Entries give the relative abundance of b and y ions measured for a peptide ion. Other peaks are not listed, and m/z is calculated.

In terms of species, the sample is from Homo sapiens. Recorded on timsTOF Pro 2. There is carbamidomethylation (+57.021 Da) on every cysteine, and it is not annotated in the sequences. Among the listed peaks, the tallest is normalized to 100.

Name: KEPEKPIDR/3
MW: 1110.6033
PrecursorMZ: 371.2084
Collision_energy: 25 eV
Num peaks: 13
250.6450 19 y4^2
258.1448 26 b2
290.1459 16 y2
314.6925 9 y5^2
355.1976 8 b3
403.2299 15 y3
427.7402 23 y7^2
484.2402 9 b4
500.2827 100 y4
612.3351 7 b5
628.3777 21 y5
757.4203 18 y6
854.4730 6 y7

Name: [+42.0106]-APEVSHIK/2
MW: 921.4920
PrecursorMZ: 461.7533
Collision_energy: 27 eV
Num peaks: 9
211.1077 20 b2
340.1503 38 b3
439.2187 17 b4
484.2878 100 y4
583.3562 33 y5
663.3097 16 b6
712.3988 77 y6
776.3937 32 b7
809.4516 18 y7

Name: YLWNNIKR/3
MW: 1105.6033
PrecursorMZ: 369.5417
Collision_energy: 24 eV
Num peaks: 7
303.2139 47 y2
322.6956 76 y5^2
415.7352 100 y6^2
416.2980 39 y3
530.3409 40 y4
644.3839 60 y5
830.4631 40 y6

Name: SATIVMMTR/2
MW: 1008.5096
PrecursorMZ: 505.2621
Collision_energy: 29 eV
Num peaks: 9
260.1241 49 b3
276.1666 51 y2
373.2082 44 b4
407.2071 23 y3
472.2766 60 b5
538.2476 100 y4
637.3160 80 y5
750.4001 65 y6
851.4478 65 y7

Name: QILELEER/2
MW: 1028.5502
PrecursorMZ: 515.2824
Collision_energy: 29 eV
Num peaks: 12
242.1499 7 b2
304.1616 10 y2
355.2340 5 b3
433.2041 27 y3
484.2766 7 b4
546.2882 59 y4
597.3607 4 b5
675.3308 75 y5
726.4033 4 b6
788.4149 100 y6
855.4458 3 b7
901.4989 8 y7